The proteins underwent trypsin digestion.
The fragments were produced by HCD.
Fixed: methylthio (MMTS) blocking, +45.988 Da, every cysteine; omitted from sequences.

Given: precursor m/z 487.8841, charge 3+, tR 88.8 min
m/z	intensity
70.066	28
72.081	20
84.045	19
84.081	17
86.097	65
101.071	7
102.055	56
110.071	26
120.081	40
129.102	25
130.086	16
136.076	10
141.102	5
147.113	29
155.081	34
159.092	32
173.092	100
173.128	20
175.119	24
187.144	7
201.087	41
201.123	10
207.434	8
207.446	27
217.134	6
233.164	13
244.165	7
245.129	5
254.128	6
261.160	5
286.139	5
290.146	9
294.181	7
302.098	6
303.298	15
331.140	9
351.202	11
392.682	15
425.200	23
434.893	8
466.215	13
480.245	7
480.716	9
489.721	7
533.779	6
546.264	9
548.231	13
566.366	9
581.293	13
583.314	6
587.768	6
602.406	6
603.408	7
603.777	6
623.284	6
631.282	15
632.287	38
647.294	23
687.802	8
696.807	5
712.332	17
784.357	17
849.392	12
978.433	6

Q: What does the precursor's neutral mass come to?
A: From (m/z − 1.00728) × 3 we get 1460.630 Da.

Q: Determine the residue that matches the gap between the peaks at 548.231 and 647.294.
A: The observed gap, 99.063, agrees with the residue mass of valine (V), 99.068.

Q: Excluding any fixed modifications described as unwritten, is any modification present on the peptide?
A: No modification to report.

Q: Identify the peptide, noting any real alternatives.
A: AESGWFHVEEDR - 99%

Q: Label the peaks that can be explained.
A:
- imm(V), 72.081
- imm(E-H2O), 84.045
- imm(E), 102.055
- imm(H), 110.071
- imm(F), 120.081
- imm(W), 159.092
- a2, 173.092
- y1, 175.119
- b2, 201.087
- y2, 290.146
- int SGW, 331.140
- y6++, 392.682
- y7++, 466.215
- y4, 548.231
- y9++, 587.768
- y10++, 631.282
- y5, 647.294
- y6, 784.357

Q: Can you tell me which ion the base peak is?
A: The signal at m/z 173.092 is annotated a2: the first 2 residues (AE), charge 1+, minus CO.

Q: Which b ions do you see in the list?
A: b2.

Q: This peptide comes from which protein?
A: 17S U2 SnRNP complex component HTATSF1 (Htatsf1, Q8BGC0), residues 121 to 132.